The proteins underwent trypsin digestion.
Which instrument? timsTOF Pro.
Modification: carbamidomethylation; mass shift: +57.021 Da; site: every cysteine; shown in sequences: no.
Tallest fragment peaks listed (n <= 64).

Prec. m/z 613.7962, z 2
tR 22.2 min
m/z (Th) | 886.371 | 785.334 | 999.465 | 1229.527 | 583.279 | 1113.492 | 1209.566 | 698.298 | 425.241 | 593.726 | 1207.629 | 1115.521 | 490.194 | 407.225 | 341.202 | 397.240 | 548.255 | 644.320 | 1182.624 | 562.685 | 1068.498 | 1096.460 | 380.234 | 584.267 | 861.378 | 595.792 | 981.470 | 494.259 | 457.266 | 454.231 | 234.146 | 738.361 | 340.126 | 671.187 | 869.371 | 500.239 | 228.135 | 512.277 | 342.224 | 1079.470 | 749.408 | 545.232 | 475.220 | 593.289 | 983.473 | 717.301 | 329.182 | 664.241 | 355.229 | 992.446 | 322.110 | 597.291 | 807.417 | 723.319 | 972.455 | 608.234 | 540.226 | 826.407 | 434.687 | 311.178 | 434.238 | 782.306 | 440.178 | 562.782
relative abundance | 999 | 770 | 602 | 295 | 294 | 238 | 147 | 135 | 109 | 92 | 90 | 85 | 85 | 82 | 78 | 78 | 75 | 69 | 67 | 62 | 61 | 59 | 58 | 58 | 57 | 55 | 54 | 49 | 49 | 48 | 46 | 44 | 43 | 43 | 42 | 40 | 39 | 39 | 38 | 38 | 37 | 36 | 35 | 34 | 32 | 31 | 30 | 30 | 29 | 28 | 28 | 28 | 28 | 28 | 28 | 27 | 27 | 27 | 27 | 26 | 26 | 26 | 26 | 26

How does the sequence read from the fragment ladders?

From precursor m/z 613.7962 and charge 2+, the neutral mass comes to 1225.578 Da.

Start at 19.018 (water plus a proton) and follow the y series from the C-terminus:
y2 234.146: +215.128 = perhaps K + S (order unknown)
y4 454.231: +220.085 = perhaps G + Y (order unknown)
y5 583.279: +129.048 = E
y6 698.298: +115.019 = D
y7 785.334: +87.036 = S
y8 886.371: +101.037 = T
y9 999.465: +113.094 = L/I
y10 1113.492: +114.027 = N
Subtract the last y ion from the whole peptide (MH+): 113.09 = L/I

b ladder as read from the N-terminus, with a proton (1.007) as the base:
b2 228.135: +227.128 = perhaps A + R, or L/I + N, or Q + V (order unknown)
b? 644.320: +416.185 = a gap that this step does not resolve

Sequence with mass gaps: LNLTSDE{220.085}{215.128}. Any L could be I.

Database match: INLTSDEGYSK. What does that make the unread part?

The gap of 220.085 is GY, calculated 220.085.
The gap of 215.128 is SK, calculated 215.127.
The whole peptide comes to 1225.583 Da, against 1225.578 measured.

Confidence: 99%
Assignments:
b2 228.14
y2 234.15
internal-NLT 329.18
b4-NH3 425.24
y8-H2O++ 434.69
y4 454.23
y9++ 500.24
b5-NH3 512.28
y10-H2O++ 548.26
y5 583.28
b6 644.32
y6 698.30
y7 785.33
y8 886.37
y9-H2O 981.47
y9 999.47
y10-NH3 1096.46
y10 1113.49